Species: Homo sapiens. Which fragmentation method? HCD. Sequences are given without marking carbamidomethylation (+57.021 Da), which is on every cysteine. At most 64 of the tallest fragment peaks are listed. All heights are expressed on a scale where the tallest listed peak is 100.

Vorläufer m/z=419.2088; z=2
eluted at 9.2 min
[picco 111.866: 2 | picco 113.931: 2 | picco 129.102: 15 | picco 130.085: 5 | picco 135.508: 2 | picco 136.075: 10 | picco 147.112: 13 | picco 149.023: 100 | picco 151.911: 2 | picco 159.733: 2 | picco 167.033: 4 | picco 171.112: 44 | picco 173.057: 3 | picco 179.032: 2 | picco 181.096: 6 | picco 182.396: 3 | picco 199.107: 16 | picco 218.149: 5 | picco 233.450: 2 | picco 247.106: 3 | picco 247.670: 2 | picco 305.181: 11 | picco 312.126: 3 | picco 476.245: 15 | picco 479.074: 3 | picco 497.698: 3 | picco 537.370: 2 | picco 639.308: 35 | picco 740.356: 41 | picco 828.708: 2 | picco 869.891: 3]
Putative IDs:
1) PTYGNSAK, 99%
Mods: none | Elemental formula: C36H56N10O13 | Explained intensity: 60% | Bond coverage: 6 of 7
Fragment ions:
147.112: y1
218.149: y2
305.181: y3
476.245: y5
639.308: y6
740.356: y7
199.107: b2
129.102: y1-H2O
130.085: y1-NH3
181.096: b2-H2O
171.112: a2
136.075: imm. Y